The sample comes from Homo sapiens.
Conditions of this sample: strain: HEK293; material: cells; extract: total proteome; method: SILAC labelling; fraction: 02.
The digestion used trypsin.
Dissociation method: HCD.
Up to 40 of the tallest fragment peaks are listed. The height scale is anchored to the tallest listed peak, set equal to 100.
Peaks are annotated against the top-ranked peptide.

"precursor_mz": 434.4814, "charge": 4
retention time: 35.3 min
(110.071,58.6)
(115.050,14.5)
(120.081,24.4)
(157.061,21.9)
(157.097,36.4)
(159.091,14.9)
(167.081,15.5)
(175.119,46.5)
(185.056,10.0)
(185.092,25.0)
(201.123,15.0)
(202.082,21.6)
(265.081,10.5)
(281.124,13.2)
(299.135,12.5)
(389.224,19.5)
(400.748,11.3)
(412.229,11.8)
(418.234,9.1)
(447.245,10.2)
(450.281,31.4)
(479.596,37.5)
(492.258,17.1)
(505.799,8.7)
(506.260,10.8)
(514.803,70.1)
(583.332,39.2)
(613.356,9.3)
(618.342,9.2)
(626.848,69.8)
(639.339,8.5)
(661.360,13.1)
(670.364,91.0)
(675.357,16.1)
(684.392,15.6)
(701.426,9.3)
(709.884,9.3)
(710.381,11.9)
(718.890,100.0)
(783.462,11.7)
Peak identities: 110.071 [imm H], 157.097 [a2+], 159.091 [imm W], 167.081 [b2-H2O+], 175.119 [y1+], 185.092 [b2+], 202.082 [internal-SN], 281.124 [b3-H2O+], 299.135 [b3+], 389.224 [y9+++], 400.748 [y6++], 418.234 [y10+++], 447.245 [y11+++], 450.281 [y7++], 479.596 [y12+++], 505.799 [y8-H2O++], 514.803 [y8++], 583.332 [y9++], 613.356 [y4-NH3+], 626.848 [y10++], 661.360 [y11-H2O++], 670.364 [y11++], 684.392 [y5-NH3+], 701.426 [y5+], 709.884 [y12-H2O++], 710.381 [y12-NH3++], 718.890 [y12++], 783.462 [y6-NH3+]
What it could be: {"PSNPSSHEVVAWIRR": "secure, 99%"}
Mods: none; Elemental formula: C76H119N25O22; Calculated mass: 1733.8962 Da; Matched intensity: 83%; Backbone bonds with an ion: 10 of 14; Neutral mass: 1733.896 Da; Stretches of unproven order: P1-S2, A11-R14